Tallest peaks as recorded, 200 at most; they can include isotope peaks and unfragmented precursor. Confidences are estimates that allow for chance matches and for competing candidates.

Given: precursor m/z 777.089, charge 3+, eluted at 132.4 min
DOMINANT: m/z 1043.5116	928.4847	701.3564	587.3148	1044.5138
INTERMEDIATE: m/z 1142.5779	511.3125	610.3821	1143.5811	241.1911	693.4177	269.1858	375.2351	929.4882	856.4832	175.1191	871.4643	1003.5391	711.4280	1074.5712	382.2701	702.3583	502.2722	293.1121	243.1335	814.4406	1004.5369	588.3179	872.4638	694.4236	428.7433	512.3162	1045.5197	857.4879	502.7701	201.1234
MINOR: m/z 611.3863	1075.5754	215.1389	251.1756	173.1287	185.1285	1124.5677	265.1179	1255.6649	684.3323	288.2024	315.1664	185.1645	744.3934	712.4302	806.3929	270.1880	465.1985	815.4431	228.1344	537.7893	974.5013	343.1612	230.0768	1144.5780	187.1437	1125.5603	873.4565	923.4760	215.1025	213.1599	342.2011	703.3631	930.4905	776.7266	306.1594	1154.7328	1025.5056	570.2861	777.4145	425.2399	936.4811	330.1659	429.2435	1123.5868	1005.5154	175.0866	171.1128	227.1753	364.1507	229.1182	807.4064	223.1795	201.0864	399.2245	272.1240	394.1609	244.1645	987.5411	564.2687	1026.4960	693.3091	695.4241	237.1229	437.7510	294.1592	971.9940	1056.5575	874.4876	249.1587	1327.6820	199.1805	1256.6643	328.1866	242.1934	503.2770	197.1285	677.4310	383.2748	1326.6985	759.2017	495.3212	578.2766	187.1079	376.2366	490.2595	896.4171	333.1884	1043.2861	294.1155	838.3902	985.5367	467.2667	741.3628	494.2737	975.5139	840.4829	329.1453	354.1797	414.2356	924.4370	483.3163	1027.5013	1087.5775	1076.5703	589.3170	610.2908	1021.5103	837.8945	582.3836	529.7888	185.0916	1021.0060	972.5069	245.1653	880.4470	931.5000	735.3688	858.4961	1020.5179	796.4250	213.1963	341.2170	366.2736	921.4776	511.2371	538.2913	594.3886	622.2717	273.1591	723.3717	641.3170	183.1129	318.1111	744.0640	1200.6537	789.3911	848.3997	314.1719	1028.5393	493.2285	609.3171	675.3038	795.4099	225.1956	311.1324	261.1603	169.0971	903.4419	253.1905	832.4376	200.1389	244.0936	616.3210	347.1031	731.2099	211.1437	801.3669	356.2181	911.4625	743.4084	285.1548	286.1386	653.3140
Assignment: [+42.0106]-LLLEVTYEAIVDGGINPDSLR
Match confidence: fairly high, 85%
Theoretical neutral mass: 2328.2213 Da
Matched intensity: 80%
Bonds covered: 20 of 20
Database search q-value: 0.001
Protein: Fatty acid synthase (FASN, P49327)
Taxon: Homo sapiens
Residues the ladder does not order: none
Fragment ions:
m/z 171.1128: int GI
m/z 173.1287: int VT-CO
m/z 175.1191: y(1)
m/z 183.1129: int VT-H2O
m/z 185.1285: int AI
m/z 185.1645: int IV-CO
m/z 187.1079: int VD-CO
m/z 199.1805: int LL-CO
m/z 200.1389: int IN-CO
m/z 201.0864: int EA
m/z 201.1234: int VT
m/z 213.1599: int IV
m/z 215.1025: int VD
m/z 215.1389: int LE-CO
m/z 227.1753: int LL
m/z 228.1344: int IN
m/z 229.1182: int EV
m/z 230.0768: int DGG
m/z 237.1229: y(4)-NH3++
m/z 241.1911: a(2)
m/z 242.1934: a(2) M+1
m/z 243.1335: int LE
m/z 251.1756: b(2)-H2O
m/z 265.1179: int TY
m/z 269.1858: b(2)
m/z 270.1880: b(2) M+1
m/z 272.1240: int VDG
m/z 285.1548: y(5)-H2O++
m/z 288.2024: y(2)
m/z 293.1121: int YE
m/z 294.1155: int YE M+1
m/z 294.1592: y(5)++
m/z 314.1719: int EAI
m/z 328.1866: int IVD
m/z 329.1453: int VDGG
m/z 330.1659: int EVT
m/z 342.2011: int LEV
m/z 343.1612: int DGGI
m/z 356.2181: int LLE
m/z 364.1507: int YEA
m/z 375.2351: y(3)
m/z 376.2366: y(3) M+1
m/z 382.2701: b(3)
m/z 383.2748: b(3) M+1
m/z 394.1609: int TYE
m/z 399.2245: int AIVD
m/z 465.1985: int TYEA
m/z 483.3163: a(4)
m/z 490.2595: y(4)
m/z 493.2285: int EVTY
m/z 511.3125: b(4)
m/z 512.3162: b(4) M+1
m/z 570.2861: y(5)-NH3
m/z 582.3836: a(5)
m/z 587.3148: y(5)
m/z 588.3179: y(5) M+1
m/z 589.3170: y(5) M+2
m/z 610.3821: b(5)
m/z 611.3863: b(5) M+1
m/z 684.3323: y(6)-NH3
m/z 693.4177: b(6)-H2O
m/z 694.4236: b(6)-H2O M+1
m/z 695.4241: b(6)-H2O M+2
m/z 701.3564: y(6)
m/z 702.3583: y(6) M+1
m/z 703.3631: y(6) M+2
m/z 711.4280: b(6)
m/z 712.4302: b(6) M+1
m/z 796.4250: y(7)-H2O
m/z 814.4406: y(7)
m/z 815.4431: y(7) M+1
m/z 856.4832: b(7)-H2O
m/z 857.4879: b(7)-H2O M+1
m/z 858.4961: b(7)-H2O M+2
m/z 871.4643: y(8)
m/z 872.4638: y(8) M+1
m/z 874.4876: b(7)
m/z 911.4625: y(9)-NH3
m/z 928.4847: y(9)
m/z 929.4882: y(9) M+1
m/z 930.4905: y(9) M+2
m/z 931.5000: y(9) M+3
m/z 1003.5391: b(8)
m/z 1004.5369: b(8) M+1
m/z 1025.5056: y(10)-H2O
m/z 1043.5116: y(10)
m/z 1044.5138: y(10) M+1
m/z 1045.5197: y(10) M+2
m/z 1056.5575: b(9)-H2O
m/z 1074.5712: b(9)
m/z 1075.5754: b(9) M+1
m/z 1076.5703: b(9) M+2
m/z 1087.5775: y(20)++
m/z 1124.5677: y(11)-H2O
m/z 1142.5779: y(11)
m/z 1143.5811: y(11) M+1
m/z 1144.5780: y(11) M+2
m/z 1255.6649: y(12)
m/z 1256.6643: y(12) M+1
m/z 1326.6985: y(13)

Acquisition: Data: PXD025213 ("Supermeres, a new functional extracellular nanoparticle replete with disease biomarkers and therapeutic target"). Species of origin: Homo sapiens. The peptides result from digestion with trypsin. The instrument in this experiment was Q Exactive Plus; ions were fragmented by HCD.